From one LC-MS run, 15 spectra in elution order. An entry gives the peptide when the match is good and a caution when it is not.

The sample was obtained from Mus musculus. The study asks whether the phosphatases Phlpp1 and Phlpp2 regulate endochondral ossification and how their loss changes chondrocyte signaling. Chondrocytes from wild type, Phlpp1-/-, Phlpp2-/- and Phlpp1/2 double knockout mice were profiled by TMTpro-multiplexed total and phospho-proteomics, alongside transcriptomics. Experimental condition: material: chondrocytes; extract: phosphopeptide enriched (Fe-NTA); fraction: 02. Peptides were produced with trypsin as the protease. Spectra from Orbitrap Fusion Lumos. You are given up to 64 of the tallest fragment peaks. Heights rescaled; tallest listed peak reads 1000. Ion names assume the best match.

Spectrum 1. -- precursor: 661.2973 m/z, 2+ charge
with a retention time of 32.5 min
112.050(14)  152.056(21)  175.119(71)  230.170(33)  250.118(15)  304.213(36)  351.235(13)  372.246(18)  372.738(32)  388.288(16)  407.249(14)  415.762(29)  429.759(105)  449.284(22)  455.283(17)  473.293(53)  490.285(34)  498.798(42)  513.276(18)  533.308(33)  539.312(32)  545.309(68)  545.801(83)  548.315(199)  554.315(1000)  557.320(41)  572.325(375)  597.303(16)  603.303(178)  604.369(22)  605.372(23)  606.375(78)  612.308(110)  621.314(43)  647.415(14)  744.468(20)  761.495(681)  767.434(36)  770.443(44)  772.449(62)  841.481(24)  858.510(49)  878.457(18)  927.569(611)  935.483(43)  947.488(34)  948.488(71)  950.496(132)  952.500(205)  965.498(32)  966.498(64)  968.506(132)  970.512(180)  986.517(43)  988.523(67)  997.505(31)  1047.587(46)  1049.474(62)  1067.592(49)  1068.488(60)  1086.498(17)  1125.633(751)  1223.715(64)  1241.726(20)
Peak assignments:
y4 761.495
y6-H3PO4 927.569
parent-H3PO4++ 612.308
y1 175.119
y4-NH3++ 372.738
y5-H3PO4++ 415.762
y4-NH3 744.468
y6++ 513.276
y3-NH3 647.415
Possible sequences:
- [Acetyl]-SS[Phospho]PS[Phospho]PGK[TMTpro]R | likely
- [Acetyl]-S[Phospho]SPS[Phospho]PGK[TMTpro]R | unlikely
Neutral mass: 1320.580 Da

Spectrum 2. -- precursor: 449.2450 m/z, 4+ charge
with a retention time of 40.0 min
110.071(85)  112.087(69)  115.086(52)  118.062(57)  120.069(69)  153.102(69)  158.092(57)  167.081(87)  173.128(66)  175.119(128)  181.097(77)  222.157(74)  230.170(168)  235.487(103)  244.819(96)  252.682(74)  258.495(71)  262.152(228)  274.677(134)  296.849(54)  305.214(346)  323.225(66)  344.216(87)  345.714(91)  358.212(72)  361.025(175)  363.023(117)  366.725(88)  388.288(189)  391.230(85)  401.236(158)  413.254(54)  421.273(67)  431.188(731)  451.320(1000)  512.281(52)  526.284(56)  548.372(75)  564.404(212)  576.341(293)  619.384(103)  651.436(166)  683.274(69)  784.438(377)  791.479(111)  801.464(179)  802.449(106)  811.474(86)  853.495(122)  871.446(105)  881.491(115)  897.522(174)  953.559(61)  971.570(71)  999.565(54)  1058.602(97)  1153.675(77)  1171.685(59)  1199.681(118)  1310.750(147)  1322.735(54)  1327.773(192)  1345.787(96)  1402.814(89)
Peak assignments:
y1 451.320
intact tag 305.214
b2 576.341
y2 564.404
b4-H3PO4 801.464
y3 651.436
b4-H3PO4++ 401.236
b3+++ 244.819
b3++ 366.725
y4-NH3++ 391.230
b3-NH3++ 358.212
immonium R-NH3 112.087
Possible sequences:
- [TMTpro]-RDRS[Phospho]PM[Oxidation]SLK[TMTpro] | confident
Elemental formula: C60[13C]14H131N18[15N]4O24PS
Precursor mass error: -0.4 ppm
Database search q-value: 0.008
Neutral mass: 1792.951 Da
Stretches of unproven order: R1-D2, S4-M6

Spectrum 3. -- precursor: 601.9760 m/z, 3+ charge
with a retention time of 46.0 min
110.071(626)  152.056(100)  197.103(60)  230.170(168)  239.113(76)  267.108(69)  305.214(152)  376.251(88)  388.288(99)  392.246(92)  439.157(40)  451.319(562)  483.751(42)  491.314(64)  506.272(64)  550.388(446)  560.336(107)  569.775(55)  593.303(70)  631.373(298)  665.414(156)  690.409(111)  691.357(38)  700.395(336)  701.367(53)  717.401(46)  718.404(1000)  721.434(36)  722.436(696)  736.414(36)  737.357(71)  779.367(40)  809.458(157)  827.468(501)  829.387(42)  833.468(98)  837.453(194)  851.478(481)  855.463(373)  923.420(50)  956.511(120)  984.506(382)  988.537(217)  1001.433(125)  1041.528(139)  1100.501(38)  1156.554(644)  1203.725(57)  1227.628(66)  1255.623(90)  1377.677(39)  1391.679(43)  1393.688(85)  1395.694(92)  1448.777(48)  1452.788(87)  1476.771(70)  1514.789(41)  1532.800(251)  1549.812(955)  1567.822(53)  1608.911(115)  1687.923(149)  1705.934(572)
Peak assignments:
b5-H3PO4 718.404
y4 722.436
b9-H3PO4 1156.554
immonium H 110.071
y1 451.319
y5 851.478
y2 550.388
b7-H3PO4 984.506
b6-H3PO4 855.463
b4-H3PO4 631.373
y6 988.537
y3 665.414
intact tag 305.214
b8-H3PO4 1041.528
b3-H3PO4 560.336
y5-H2O 833.468
b1 392.246
b10-H3PO4 1255.623
HE-CO internal 239.113
HE internal 267.108
b2 491.314
HEGD internal 439.157
Possible sequences:
- [TMTpro]-SVS[Phospho]ASHEGDVK[TMTpro] | probable
- [TMTpro]-SVSAS[Phospho]HEGDVK[TMTpro] | unlikely
Elemental formula: C61[13C]14H125N16[15N]4O28P
Precursor mass error: +0.0 ppm
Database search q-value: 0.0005
Neutral mass: 1802.906 Da
Stretches of unproven order: S3-S5

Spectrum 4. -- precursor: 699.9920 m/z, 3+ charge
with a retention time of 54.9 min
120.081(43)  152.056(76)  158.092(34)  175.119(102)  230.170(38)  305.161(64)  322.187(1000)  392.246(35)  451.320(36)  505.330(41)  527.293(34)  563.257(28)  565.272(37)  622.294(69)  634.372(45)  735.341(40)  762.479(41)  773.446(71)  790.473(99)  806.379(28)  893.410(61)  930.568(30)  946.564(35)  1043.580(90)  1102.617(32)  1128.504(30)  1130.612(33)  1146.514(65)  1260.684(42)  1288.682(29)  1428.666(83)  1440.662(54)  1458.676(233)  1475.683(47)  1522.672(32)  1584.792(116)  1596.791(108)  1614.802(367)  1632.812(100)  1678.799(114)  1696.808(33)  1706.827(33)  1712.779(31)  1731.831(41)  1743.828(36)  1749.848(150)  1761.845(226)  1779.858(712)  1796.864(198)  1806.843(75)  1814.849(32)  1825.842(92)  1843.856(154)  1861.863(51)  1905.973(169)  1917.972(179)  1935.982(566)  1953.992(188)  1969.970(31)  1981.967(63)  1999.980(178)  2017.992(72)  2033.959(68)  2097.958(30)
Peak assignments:
y2 322.187
b14-H3PO4 1678.799
y1 175.119
b4 790.473
b7-H3PO4 1043.580
b4-NH3 773.446
y2-NH3 305.161
y9-CH4SO 893.410
b3 634.372
immonium F 120.081
b2 505.330
a4 762.479
y7-CH4SO 735.341
y5 565.272
b1 392.246
y1-NH3 158.092
b8-H3PO4 1130.612
b14-CH4SO 1712.779
parent 2097.958
b10-H3PO4 1288.682
y8-CH4SO 806.379
Possible sequences:
- [TMTpro]-SLERPSS[Phospho]SASM[Oxidation]AGDFR | unlikely
- [TMTpro]-SLERPSSSAS[Phospho]M[Oxidation]AGDFR | unlikely
- [TMTpro]-SLERPS[Phospho]SSASM[Oxidation]AGDFR | unlikely
- [TMTpro]-SLERPSSS[Phospho]ASM[Oxidation]AGDFR | unlikely
Neutral mass: 2096.954 Da

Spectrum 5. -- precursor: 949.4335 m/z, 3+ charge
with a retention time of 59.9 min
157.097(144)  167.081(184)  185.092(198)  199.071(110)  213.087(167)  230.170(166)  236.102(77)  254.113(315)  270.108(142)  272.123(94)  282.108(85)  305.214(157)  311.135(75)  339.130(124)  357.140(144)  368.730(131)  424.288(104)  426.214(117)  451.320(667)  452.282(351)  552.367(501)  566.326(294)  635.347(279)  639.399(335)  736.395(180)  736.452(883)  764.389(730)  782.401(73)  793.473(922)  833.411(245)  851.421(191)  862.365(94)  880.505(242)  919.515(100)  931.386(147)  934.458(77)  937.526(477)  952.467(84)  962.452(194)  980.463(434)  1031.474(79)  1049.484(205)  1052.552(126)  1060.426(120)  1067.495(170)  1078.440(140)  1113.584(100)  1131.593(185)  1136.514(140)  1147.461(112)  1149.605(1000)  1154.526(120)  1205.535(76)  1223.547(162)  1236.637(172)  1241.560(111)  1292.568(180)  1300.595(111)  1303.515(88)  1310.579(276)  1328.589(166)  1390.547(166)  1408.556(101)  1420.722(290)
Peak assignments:
y9 1149.605
y5 793.473
y4 736.452
b4-H3PO4 764.389
y1 451.320
y2 552.367
y7 937.526
b6-H3PO4 980.463
b1 452.282
y3 639.399
SSP-H2O internal 254.113
b2 566.326
y12 1420.722
b3-H3PO4 635.347
y6 880.505
SP internal 185.092
b5-H3PO4 851.421
y9-H2O 1131.593
SP-H2O internal 167.081
y10 1236.637
b7-H3PO4 1067.495
PD internal 213.087
b10-H3PO4 1328.589
intact tag 305.214
b5-H2O 931.386
SP-CO internal 157.097
SPDG internal 357.140
PDG internal 270.108
b6 1078.440
y4++ 368.730
y8 1052.552
b8-H3PO4 1154.526
b6-H2O 1060.426
b7-H2O 1147.461
b9-H3PO4 1241.560
a1 424.288
b10-H2O 1408.556
y7-H2O 919.515
b4 862.365
SSP internal 272.123
Possible sequences:
- [TMTpro]-FNS[Phospho]ESESSSSPSSPDGSGPSTK[TMTpro] | confident
Elemental formula: C102[13C]14H183N26[15N]4O50P
Precursor mass error: -0.0 ppm
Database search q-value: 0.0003
Neutral mass: 2845.279 Da
Stretches of unproven order: S3-E4, S5-E6, P11-S12

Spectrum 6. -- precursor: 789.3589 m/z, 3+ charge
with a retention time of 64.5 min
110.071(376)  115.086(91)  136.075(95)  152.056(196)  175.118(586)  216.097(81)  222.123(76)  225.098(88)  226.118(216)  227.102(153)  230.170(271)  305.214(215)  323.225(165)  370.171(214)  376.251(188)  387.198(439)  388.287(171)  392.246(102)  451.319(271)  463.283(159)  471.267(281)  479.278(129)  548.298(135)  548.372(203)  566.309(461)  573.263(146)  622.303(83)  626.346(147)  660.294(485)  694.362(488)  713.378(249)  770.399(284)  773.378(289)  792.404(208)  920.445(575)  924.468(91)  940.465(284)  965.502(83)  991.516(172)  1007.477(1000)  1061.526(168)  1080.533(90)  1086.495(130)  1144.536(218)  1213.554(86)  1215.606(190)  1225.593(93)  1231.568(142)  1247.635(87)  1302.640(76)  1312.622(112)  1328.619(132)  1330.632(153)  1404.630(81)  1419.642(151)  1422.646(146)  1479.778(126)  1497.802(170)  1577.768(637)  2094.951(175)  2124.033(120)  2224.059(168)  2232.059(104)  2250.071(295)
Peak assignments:
y9 1007.477
y1 175.118
y8 920.445
y6 660.294
y3 387.198
immonium H 110.071
y7 773.378
b7-H3PO4 940.465
b5 770.399
b4 713.378
y10 1144.536
intact tag 305.214
y3-NH3 370.171
b1 376.251
b2 463.283
EP internal 227.102
b3 626.346
y5 573.263
y11 1231.568
y12 1328.619
immonium Y 136.075
SH internal 225.098
y11-H2O 1213.554
Possible sequences:
- [TMTpro]-ASYSGTS[Phospho]PSHSFISGEPDR | likely
- [TMTpro]-ASYSGT[Phospho]SPSHSFISGEPDR | unlikely
Neutral mass: 2365.055 Da

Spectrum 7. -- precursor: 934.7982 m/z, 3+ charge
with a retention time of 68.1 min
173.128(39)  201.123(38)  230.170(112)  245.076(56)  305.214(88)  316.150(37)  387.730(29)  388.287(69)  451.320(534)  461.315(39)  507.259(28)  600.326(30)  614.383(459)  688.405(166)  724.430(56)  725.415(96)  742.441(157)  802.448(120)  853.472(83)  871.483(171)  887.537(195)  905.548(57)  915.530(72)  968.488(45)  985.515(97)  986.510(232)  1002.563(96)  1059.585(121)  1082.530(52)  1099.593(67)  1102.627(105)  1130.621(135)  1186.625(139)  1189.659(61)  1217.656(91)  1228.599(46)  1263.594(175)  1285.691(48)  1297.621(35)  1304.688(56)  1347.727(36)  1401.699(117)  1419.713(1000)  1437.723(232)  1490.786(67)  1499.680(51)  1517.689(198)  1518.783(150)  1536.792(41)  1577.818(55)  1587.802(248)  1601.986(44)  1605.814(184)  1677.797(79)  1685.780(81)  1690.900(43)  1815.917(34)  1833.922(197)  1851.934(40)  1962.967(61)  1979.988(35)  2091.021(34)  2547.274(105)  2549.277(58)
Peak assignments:
b12-H3PO4 1419.713
y1 451.320
y2 614.383
y5 986.510
b12 1517.689
b16-H3PO4 1833.922
b14-H3PO4 1605.814
y4 871.483
b4-H3PO4 688.405
y3 742.441
b13-H3PO4 1518.783
y7 1186.625
b9-H3PO4 1130.621
b8-H3PO4 1059.585
b5-H3PO4 802.448
parent++ 1401.699
y3-NH3 725.415
b7-H3PO4 1002.563
b10-H3PO4 1217.656
intact tag 305.214
y4-H2O 853.472
b14-H2O 1685.780
b6-H3PO4 915.530
y6 1099.593
b17-H3PO4 1962.967
y3-H2O 724.430
DE internal 245.076
b11-H3PO4 1304.688
b7-H2O 1082.530
b12-H2O 1499.680
y8 1285.691
b9 1228.599
IS-CO internal 173.128
b1 461.315
IS internal 201.123
SLD internal 316.150
b10-H2O 1297.621
b18-H3PO4 2091.021
b6++ 507.259
Possible sequences:
- [TMTpro]-RTGS[Phospho]NISGASSDVSLDEQYK[TMTpro] | likely
- [TMTpro]-RT[Phospho]GSNISGASSDVSLDEQYK[TMTpro] | unlikely
Neutral mass: 2801.373 Da

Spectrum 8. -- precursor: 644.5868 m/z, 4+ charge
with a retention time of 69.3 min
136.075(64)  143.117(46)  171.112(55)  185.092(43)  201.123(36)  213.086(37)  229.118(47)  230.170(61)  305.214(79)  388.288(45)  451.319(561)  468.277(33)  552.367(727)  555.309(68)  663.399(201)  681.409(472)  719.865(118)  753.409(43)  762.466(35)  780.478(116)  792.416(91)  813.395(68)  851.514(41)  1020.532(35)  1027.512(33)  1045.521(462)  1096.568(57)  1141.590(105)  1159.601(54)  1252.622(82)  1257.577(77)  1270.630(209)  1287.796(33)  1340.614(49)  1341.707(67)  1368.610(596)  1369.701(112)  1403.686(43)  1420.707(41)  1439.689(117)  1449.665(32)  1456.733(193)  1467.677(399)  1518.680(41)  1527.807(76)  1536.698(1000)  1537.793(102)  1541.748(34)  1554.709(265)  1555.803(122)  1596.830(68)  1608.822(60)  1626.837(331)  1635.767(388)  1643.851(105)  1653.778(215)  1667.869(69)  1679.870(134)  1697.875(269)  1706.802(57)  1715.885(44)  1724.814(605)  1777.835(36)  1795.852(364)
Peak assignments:
b11-H2O 1536.698
y2 552.367
b13 1724.814
b9 1368.610
y1 451.319
y3 681.409
b7-H3PO4 1045.521
b10 1467.677
b12-H2O 1635.767
b14 1795.852
b13-H3PO4 1626.837
b14-H3PO4 1697.875
b11 1554.709
b12 1653.778
b9-H3PO4 1270.630
y3-H2O 663.399
b11-H3PO4 1456.733
b12-H3PO4 1555.803
a10 1439.689
y4 780.478
b10-H3PO4 1369.701
b4 792.416
intact tag 305.214
b13-H2O 1706.802
VA internal 171.112
a9 1340.614
VE internal 229.118
VA-CO internal 143.117
PS internal 185.092
y5 851.514
b14-H2O 1777.835
VE-CO internal 201.123
y4-H2O 762.466
b10-H2O 1449.665
Possible sequences:
- [TMTpro]-SEDRPSS[Phospho]PQVSVAAVETK[TMTpro] | likely
- [TMTpro]-SEDRPS[Phospho]SPQVSVAAVETK[TMTpro] | unlikely
Neutral mass: 2574.318 Da

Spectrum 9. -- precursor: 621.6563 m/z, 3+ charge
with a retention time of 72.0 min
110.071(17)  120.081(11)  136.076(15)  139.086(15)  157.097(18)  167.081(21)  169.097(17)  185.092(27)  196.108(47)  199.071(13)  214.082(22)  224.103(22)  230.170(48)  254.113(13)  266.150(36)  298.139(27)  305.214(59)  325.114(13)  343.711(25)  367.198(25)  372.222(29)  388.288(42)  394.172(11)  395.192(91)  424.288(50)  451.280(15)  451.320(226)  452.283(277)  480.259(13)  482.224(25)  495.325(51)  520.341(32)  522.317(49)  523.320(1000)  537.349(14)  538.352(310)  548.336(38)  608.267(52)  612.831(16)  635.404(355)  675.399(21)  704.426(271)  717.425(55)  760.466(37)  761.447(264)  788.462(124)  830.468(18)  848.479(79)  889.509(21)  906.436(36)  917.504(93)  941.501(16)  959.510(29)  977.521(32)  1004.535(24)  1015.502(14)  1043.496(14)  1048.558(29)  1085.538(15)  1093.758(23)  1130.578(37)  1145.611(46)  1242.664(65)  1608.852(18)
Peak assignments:
b2 523.320
y3 635.404
y2 538.352
b1 452.283
y4-H3PO4 704.426
y5-H3PO4 761.447
y1 451.320
b5 788.462
b6 917.504
PPAE internal 395.192
y6-H3PO4 848.479
y10-H3PO4 1242.664
intact tag 305.214
b4 717.425
a2 495.325
a1 424.288
y9-H3PO4 1145.611
b9-H3PO4 1130.578
a5 760.466
APP internal 266.150
y7-H3PO4 977.521
y2-H2O 520.341
y8-H3PO4 1048.558
PS internal 185.092
PAE internal 298.139
PPAES internal 482.224
b7 1004.535
PS-H2O internal 167.081
a6 889.509
PS-CO internal 157.097
AP internal 169.097
immonium F 120.081
Possible sequences:
- [TMTpro]-FAPPAESGS[Phospho]PSK[TMTpro] | confident
Elemental formula: C68[13C]14H130N15[15N]4O27P
Precursor mass error: -0.1 ppm
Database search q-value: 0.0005
Neutral mass: 1861.947 Da
Stretches of unproven order: G8-S9

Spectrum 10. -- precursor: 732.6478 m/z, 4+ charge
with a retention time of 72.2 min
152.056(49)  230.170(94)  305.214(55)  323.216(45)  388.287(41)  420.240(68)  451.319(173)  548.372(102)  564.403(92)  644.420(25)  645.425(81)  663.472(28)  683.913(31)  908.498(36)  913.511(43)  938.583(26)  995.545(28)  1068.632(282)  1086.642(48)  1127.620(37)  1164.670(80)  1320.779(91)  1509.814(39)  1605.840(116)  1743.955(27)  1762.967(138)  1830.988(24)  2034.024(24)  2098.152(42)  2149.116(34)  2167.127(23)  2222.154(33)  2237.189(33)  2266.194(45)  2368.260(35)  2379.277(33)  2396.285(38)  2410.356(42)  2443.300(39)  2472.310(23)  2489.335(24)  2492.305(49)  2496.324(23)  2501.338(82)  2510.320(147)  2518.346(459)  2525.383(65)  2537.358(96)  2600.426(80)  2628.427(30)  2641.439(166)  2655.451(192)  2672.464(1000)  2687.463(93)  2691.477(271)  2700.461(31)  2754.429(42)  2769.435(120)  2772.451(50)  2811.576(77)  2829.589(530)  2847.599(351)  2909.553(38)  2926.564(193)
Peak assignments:
b4-H2O 1068.632
y1 451.319
b10-H3PO4 1762.967
y2 564.403
y9 1320.779
y8 1164.670
b1 420.240
intact tag 305.214
b4 1086.642
b15-H3PO4 2266.194
y16-H3PO4 2410.356
b8-H3PO4 1509.814
b16-H3PO4 2379.277
y3 663.472
y13-H3PO4 1743.955
y6 938.583
y14-H3PO4 1830.988
b14-H3PO4 2167.127
Possible sequences:
- [TMTpro]-DK[TMTpro]FSPT[Phospho]QDRPESSTVLK[TMTpro] | likely
- [TMTpro]-DK[TMTpro]FS[Phospho]PTQDRPESSTVLK[TMTpro] | unlikely
Neutral mass: 2926.562 Da

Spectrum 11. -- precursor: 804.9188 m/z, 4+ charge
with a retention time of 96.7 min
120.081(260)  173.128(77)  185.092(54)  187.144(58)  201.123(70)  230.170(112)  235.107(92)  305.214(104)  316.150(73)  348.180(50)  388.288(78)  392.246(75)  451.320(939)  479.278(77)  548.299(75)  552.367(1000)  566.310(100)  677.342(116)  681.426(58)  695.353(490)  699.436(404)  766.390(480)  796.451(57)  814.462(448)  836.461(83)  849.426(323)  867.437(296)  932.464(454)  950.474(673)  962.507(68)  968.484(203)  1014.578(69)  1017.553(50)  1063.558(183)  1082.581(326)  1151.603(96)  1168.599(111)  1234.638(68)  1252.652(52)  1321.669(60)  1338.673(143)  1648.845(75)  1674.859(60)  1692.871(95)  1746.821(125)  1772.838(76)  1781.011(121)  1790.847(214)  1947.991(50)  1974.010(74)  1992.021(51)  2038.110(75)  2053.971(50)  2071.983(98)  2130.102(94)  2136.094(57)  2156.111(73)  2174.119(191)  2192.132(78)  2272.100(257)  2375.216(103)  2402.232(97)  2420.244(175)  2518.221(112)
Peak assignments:
y2 552.367
y1 451.320
b7-H2O 950.474
b4 695.353
b5 766.390
y4 814.462
y3 699.436
b6-H2O 849.426
b6 867.437
immonium F 120.081
b19-H2O 2272.100
b14 1790.847
b7 968.484
b8-H2O 1063.558
b21-H3PO4 2420.244
b11-H3PO4 1338.673
y13 1781.011
b4-H2O 677.342
b21 2518.221
b9 1168.599
intact tag 305.214
b3 566.310
b17-H2O 2071.983
b14-H3PO4 1692.871
b19-H3PO4 2192.132
b2 479.278
LS-CO internal 173.128
b14-H2O 1772.838
y16-H3PO4 2038.110
b3-H2O 548.299
b1 392.246
SLD internal 316.150
LS internal 201.123
y6 1014.578
y3-H2O 681.426
y4-H2O 796.451
y16 2136.094
y20-H2O++ 1252.652
b17-H3PO4 1992.021
Possible sequences:
- [TMTpro]-SSSEATTLSTS[Phospho]PTRPTTLSLDFTK[TMTpro] | probable
- [TMTpro]-SSSEATTLST[Phospho]SPTRPTTLSLDFTK[TMTpro] | unlikely
Elemental formula: C123[13C]14H229N30[15N]4O51P
Precursor mass error: +0.0 ppm
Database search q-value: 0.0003
Neutral mass: 3215.646 Da
Stretches of unproven order: T10-S11, P12-R14, P15-L18, S19-L20

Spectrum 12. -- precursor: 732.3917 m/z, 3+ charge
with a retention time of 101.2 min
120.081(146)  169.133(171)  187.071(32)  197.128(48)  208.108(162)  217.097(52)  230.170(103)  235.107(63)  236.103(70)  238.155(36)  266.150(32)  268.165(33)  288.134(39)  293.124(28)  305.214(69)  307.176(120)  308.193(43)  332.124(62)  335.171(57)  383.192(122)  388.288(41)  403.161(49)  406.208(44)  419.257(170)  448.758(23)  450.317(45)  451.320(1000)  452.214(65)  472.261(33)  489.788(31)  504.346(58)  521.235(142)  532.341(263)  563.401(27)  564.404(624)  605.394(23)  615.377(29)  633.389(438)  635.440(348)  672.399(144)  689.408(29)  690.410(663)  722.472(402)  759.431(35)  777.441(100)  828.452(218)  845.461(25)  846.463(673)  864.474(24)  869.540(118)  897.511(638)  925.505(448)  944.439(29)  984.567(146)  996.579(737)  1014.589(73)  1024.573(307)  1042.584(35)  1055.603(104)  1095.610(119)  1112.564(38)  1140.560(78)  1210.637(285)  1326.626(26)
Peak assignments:
y1 451.320
b6-H3PO4 846.463
b4 690.410
y2 564.404
b3 633.389
y4 722.472
y3 635.440
b2 532.341
PV-CO internal 169.133
b1 419.257
y6 984.567
immonium F 120.081
b4-H2O 672.399
PVAD internal 383.192
y5 869.540
y7 1055.603
b5 777.441
b8 1140.560
intact tag 305.214
FS internal 235.107
a2 504.346
FS-H2O internal 217.097
PV internal 197.128
a8 1112.564
b5-H2O 759.431
b8-H3PO4 1042.584
PVA internal 268.165
AD internal 187.071
b6 944.439
b3-H2O 615.377
b10 1326.626
a3 605.394
Possible sequences:
- [TMTpro]-NITGSS[Phospho]PVADFSAIK[TMTpro] | confident
Elemental formula: C82[13C]14H158N19[15N]4O32P
Precursor mass error: +0.0 ppm
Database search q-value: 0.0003
Neutral mass: 2194.153 Da
Stretches of unproven order: P7-V8

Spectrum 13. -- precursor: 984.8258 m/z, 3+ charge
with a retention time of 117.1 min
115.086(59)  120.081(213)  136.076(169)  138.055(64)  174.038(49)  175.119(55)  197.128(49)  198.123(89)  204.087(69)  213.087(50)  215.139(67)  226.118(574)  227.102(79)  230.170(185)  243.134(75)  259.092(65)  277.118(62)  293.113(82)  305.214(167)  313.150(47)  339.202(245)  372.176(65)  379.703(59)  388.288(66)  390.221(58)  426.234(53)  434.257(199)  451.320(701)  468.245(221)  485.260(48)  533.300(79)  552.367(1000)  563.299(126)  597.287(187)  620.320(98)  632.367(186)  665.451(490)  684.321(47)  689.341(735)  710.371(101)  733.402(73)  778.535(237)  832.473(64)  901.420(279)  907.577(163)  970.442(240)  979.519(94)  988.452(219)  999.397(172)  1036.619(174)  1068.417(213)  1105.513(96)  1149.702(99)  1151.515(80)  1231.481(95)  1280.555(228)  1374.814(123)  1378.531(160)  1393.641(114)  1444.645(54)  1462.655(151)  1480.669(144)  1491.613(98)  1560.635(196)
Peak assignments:
y2 552.367
b4-H3PO4 689.341
y1 451.320
PQ internal 226.118
y3 665.451
b6-H3PO4 901.420
PQL internal 339.202
y4 778.535
b9-H3PO4 1280.555
PQLE internal 468.245
b7-H3PO4 988.452
b7-H2O 1068.417
b1 434.257
b11-H2O 1560.635
PQLEE internal 597.287
y6 1036.619
b6 999.397
immonium Y 136.076
intact tag 305.214
y5 907.577
b9 1378.531
b11-H3PO4 1480.669
b2 563.299
y9 1374.814
b10-H3PO4 1393.641
PQLEEL internal 710.371
y7 1149.702
b3 620.320
b10 1491.613
b8-H2O 1231.481
PQ-CO internal 198.123
YE internal 293.113
b8-H3PO4 1151.515
EL internal 243.134
IT internal 215.139
EE internal 259.092
LEE internal 372.176
LSPQ internal 426.234
PD internal 213.087
IT-H2O internal 197.128
LEEL internal 485.260
SPQ internal 313.150
Possible sequences:
- [TMTpro]-EEGS[Phospho]PDSYELSPQLEELITK[TMTpro] | confident
Elemental formula: C114[13C]14H205N24[15N]4O48P
Precursor mass error: +0.2 ppm
Neutral mass: 2951.456 Da
Stretches of unproven order: S4-D6, S7-E9, P12-Q13

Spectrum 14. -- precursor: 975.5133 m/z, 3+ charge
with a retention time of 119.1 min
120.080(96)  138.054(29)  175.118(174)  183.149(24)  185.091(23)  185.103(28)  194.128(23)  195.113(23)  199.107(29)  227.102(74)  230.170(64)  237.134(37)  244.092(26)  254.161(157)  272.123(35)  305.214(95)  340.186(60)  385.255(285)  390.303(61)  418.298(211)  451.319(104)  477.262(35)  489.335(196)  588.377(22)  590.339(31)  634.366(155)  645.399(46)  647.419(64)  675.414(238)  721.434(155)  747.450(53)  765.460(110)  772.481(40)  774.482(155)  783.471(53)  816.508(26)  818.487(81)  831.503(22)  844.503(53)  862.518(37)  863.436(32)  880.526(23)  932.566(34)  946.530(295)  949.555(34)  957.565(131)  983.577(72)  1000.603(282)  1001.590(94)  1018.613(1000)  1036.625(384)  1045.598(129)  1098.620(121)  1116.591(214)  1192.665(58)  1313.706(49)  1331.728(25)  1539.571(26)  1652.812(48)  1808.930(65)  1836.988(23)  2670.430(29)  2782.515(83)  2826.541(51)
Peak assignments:
y9-H3PO4 1018.613
b6 946.530
y3 385.255
b3 675.414
y9 1116.591
b1 418.298
b2 489.335
y1 175.118
PR internal 254.161
b4 774.482
b7 1045.598
y7-H3PO4 765.460
immonium F 120.080
intact tag 305.214
b14 1808.930
a3 647.419
a1 390.303
b8 1192.665
VGD internal 272.123
y7 863.436
TP internal 199.107
b5 831.503
Possible sequences:
- [TMTpro]-LAWVGDVFTTTPTDPRPLTS[Phospho]PLR | probable
Elemental formula: C124[13C]7H208N31[15N]2O40P
Precursor mass error: +0.4 ppm
Neutral mass: 2923.518 Da
Stretches of unproven order: T9-D14, P15-R16, P17-S20, P21-L22

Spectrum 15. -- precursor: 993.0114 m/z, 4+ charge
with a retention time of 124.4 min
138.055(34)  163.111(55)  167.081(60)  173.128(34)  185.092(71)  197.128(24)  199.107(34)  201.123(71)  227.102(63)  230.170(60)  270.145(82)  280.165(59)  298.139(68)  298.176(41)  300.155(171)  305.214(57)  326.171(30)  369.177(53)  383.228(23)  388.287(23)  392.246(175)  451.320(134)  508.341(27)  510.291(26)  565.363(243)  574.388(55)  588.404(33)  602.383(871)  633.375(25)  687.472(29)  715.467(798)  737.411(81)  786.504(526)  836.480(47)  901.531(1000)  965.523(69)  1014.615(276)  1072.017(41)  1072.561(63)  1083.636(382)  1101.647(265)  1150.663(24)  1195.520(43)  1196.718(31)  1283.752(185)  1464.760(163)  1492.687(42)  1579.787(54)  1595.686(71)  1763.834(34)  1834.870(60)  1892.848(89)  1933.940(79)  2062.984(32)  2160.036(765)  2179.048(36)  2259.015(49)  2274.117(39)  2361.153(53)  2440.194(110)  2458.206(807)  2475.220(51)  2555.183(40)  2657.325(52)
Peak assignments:
b6 901.531
b3 602.383
b4 715.467
y18-H3PO4 2160.036
b5 786.504
b8-H2O 1083.636
b7 1014.615
b8 1101.647
y3 565.363
b10-H2O 1283.752
b1 392.246
IAD internal 300.155
y11 1464.760
y1 451.320
y5 737.411
y16-H3PO4 1933.940
PS internal 185.092
LS internal 201.123
y7 965.523
PE internal 227.102
PS-H2O internal 167.081
y15-H3PO4 1834.870
SLP-H2O internal 280.165
intact tag 305.214
a3 574.388
y12 1579.787
y23-H3PO4 2657.325
y6 836.480
SLP internal 298.176
y21 2555.183
LS-CO internal 173.128
y14-H3PO4 1763.834
PE-CO internal 199.107
y17-H3PO4 2062.984
b9-H2O 1196.718
PEV internal 326.171
a4 687.472
y2 508.341
PIIAD internal 510.291
Possible sequences:
- [TMTpro]-SPIIADLSLSLPSIPEVAS[Phospho]DDERVDEVGDGGK[TMTpro] | probable
- [TMTpro]-SPIIADLSLS[Phospho]LPSIPEVASDDERVDEVGDGGK[TMTpro] | unlikely
Elemental formula: C156[13C]14H281N38[15N]4O63P
Precursor mass error: +0.0 ppm
Neutral mass: 3968.016 Da
Stretches of unproven order: P2-I3, L9-L11, P12-D20, E22-D25, G28-D29